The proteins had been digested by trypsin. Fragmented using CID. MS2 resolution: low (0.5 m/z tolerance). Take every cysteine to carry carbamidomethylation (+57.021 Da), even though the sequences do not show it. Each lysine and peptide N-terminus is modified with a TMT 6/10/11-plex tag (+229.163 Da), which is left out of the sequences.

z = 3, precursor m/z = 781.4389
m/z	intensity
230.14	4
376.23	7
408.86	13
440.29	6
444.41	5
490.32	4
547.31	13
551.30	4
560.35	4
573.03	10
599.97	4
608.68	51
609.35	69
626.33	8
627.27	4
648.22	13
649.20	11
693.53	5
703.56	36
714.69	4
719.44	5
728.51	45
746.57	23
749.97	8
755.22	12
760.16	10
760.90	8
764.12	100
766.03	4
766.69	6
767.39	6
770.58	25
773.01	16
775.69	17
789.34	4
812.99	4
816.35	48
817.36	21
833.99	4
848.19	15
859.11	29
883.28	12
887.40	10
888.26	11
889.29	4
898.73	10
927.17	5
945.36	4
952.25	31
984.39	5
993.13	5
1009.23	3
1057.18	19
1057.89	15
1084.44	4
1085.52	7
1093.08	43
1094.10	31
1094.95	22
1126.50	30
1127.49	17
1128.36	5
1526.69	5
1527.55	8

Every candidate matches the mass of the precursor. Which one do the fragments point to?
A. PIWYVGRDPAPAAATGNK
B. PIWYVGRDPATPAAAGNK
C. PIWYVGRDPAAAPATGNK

Answer C: PIWYVGRDPAAAPATGNK.

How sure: very high
Marked peaks:
764.12: b12++
608.68: b8++
816.35: y6+
728.51: b11++
952.25: y16++
1126.50: y10+
859.11: y15++
817.36: y6+ M+1
1127.49: y10+ M+1
775.69: precursor-H2O+++
848.19: b14++
547.31: y3+
648.22: y4+
408.86: y6++
755.22: b12-H2O++ or b12-NH3++
888.26: b5+
573.03: y15+++
887.40: y7+
898.73: b15++
626.33: b3+
376.23: y1+
440.29: b2+
927.17: b16++
1526.69: b12+
1084.44: b7-NH3+
490.32: y2+
551.30: b7++
789.34: b4+
889.29: b5+ M+1
945.36: b6+